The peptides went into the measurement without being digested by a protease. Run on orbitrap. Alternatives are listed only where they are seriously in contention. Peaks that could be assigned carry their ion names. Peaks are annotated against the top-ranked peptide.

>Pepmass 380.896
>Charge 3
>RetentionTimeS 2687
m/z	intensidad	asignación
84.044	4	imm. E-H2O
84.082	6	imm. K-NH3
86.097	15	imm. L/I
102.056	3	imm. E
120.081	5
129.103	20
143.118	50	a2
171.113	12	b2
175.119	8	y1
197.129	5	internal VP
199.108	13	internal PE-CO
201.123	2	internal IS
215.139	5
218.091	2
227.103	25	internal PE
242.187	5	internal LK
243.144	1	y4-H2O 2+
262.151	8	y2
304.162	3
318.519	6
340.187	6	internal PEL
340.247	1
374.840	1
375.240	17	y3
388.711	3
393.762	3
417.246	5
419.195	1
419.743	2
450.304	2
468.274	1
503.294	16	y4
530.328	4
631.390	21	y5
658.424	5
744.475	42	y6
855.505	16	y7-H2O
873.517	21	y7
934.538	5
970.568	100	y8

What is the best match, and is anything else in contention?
{"AVPELKQISR": "confident, 99%"}